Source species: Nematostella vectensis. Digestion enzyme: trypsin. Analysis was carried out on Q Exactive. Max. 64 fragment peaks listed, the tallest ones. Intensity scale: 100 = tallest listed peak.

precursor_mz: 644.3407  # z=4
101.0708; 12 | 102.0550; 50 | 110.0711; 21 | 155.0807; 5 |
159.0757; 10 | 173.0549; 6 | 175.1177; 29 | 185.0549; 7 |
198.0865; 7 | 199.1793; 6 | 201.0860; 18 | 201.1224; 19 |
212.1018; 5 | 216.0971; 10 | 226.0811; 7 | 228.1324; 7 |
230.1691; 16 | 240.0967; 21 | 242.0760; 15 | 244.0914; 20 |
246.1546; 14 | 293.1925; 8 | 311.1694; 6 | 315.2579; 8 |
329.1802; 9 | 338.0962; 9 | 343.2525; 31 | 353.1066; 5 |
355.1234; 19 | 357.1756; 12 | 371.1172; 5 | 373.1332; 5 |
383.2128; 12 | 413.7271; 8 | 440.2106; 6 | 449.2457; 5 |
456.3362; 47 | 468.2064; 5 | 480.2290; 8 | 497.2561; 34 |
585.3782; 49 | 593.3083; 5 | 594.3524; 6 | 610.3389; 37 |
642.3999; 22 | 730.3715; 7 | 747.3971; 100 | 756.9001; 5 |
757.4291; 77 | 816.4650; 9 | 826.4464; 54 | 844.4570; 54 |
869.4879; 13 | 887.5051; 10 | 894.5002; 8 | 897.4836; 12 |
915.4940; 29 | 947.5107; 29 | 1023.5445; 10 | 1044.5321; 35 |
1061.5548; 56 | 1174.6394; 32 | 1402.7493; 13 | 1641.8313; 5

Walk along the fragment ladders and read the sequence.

At charge 4+, a precursor m/z of 644.3407 gives a neutral mass of 2573.334 Da.

From the C-terminus, the y series, with water plus one proton (19.018) as its origin:
y1 175.1177: +156.0999 = R
y2 246.1546: +71.0369 = A
y3 383.2128: +137.0582 = H
y4 497.2561: +114.0433 = N
y5 610.3389: +113.0828 = L/I
y6 747.3971: +137.0582 = H
y8 947.5107: +200.1136 = a gap that fits L/I + S, or T + V (order open)
y9 1061.5548: +114.0441 = N
y10 1174.6394: +113.0846 = L/I
y12 1402.7493: +228.1099 = a gap that fits D + L/I, or E + V, or M + P (order open)
Gap between the last y ion and the whole peptide (MH+): 1171.59 = a stretch that the mass alone does not identify

b series read N-terminus first; origin at a proton (1.007):
b1 343.2525: +342.2452 = L/I with the terminal +229.16
b2 456.3362: +113.0837 = L/I
b3 585.3782: +129.0420 = E
b4 642.3999: +57.0217 = G
b5 757.4291: +115.0292 = D
b6 844.4570: +87.0279 = S
b7 915.4940: +71.0370 = A
b8 1044.5321: +129.0381 = E

Between the cleavages of b 1044.5321 and y 1402.7493, by the precursor mass: 128.07 = Q

That gives (+229.16)-LLEGDSAEQ[gap 228.1099]LN[gap 200.1136]HLNHAR; these steps do not settle the rest. L is written for L/I.

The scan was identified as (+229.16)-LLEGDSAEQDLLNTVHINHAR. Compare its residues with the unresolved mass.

228.1099 = DL (calculated 228.111)
200.1136 = TV (calculated 200.116)
Peptide mass: 2573.340 Da (calculated).

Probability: 0.99
Peak assignments:
  101.0708 immonium Q
  102.0550 immonium E
  110.0711 immonium H
  159.0757 internal SA
  173.0549 internal GD
  175.1177 y1
  198.0865 internal NT-18
  201.0860 internal AE
  201.1224 internal TV
  216.0971 internal NT
  228.1324 internal LN
  230.1691 intact tag
  244.0914 internal QD
  246.1546 y2
  311.1694 internal LNT-18
  315.2579 a1
  329.1802 internal LNT
  343.2525 b1
  355.1234 internal EQD-18
  357.1756 internal QDL
  373.1332 internal EQD
  383.2128 y3
  456.3362 b2
  480.2290 y4-17
  497.2561 y4
  585.3782 b3
  593.3083 y5-17
  610.3389 y5
  642.3999 b4
  730.3715 y6-17
  747.3971 y6
  756.9001 y13-18^2
  757.4291 b5
  816.4650 a6
  826.4464 b6-18
  844.4570 b6
  887.5051 a7
  897.4836 b7-18
  915.4940 b7
  947.5107 y8
  1044.5321 b8
  1061.5548 y9
  1174.6394 y10
  1402.7493 y12
  1641.8313 y14-18